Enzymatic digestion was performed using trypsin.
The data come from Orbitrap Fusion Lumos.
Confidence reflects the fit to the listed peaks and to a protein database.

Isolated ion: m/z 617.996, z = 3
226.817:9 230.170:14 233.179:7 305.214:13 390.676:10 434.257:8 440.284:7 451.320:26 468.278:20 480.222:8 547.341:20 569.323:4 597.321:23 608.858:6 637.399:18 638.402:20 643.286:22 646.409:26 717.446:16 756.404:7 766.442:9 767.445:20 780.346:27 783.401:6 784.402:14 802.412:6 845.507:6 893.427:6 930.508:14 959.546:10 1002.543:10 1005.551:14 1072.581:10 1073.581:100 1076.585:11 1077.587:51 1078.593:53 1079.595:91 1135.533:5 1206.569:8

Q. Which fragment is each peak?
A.
ion	m/z
cleaved tag	305.21
y6^2	390.68
b1	434.26
y4	480.22
b2	547.34
y5	643.29
b3	646.41
b4	717.45
y6	780.35
b5	845.51
y7	893.43
b6	959.55
y9	1135.53
y10	1206.57

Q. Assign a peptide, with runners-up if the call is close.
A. (+304.21)-ELVAQNIHYMSSR
Estimated confidence: 0.99

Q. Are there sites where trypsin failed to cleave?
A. Missed sites: 0.

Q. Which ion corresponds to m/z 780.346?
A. The peak at m/z 780.346 comes from y6, that is, the last 6 residues (HYMSSR), charge 1+.